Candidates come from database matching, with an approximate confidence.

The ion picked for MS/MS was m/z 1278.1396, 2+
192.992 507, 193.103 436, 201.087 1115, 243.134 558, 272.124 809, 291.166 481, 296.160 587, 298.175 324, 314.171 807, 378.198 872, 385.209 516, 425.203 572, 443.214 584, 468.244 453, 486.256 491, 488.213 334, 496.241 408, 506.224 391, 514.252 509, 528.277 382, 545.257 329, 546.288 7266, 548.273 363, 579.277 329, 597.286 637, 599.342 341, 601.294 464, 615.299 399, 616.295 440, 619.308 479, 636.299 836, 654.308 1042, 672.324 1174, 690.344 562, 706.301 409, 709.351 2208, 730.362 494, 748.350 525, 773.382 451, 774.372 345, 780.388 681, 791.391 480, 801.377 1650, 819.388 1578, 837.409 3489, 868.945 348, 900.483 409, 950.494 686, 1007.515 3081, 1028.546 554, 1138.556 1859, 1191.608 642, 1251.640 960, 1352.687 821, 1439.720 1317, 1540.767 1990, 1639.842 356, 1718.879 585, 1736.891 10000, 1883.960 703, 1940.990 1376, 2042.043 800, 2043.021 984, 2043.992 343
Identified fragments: int(AE) at 201.087; b2 at 243.134; int(AEA) at 272.124; y3 at 291.166; b3-H2O at 296.160; int(PVT) at 298.175; b3 at 314.171; y4 at 378.198; int(LAEA) at 385.209; b4-H2O at 425.203; b4 at 443.214; a5 at 486.256; b5-H2O at 496.241; b5 at 514.252; y6-H2O at 528.277; y6 at 546.288; b6-H2O at 597.286; int(PVTSTL) at 599.342; b6 at 615.299; b7-H2O at 654.308; b7 at 672.324; y7 at 709.351; y8 at 780.388; a8 at 791.391; b8-H2O at 801.377; b8 at 819.388; y9 at 837.409; y18^2 at 868.945; y10 at 950.494; y11 at 1007.515; y12 at 1138.556; y13 at 1251.640; y14 at 1352.687; y15 at 1439.720; y16 at 1540.767; y17 at 1639.842; b17 at 1718.879; y18 at 1736.891; y19 at 1883.960; y20 at 1940.990; y21 at 2042.043
Assignment: ELAEATGFPVTSTLMGLGAYPASGSK
Probability correct: 99%
Chemical formula: C113H179N27O38S | Theoretical neutral mass: 2554.2625 Da | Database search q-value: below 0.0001 | Organism: Paracoccus denitrificans | Precursor neutral mass: 2554.265 Da | Order not shown by the fragments: E1-L2, P21-A22, G24-K26

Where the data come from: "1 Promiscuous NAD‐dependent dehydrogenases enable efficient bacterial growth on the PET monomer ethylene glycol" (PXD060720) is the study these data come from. Biological source: Paracoccus denitrificans SD1. Recorded for this sample: material: cells. The protein sample was treated with trypsin for digestion. Fragmentation was carried out by HCD, with Orbitrap Exploris 480 as the instrument.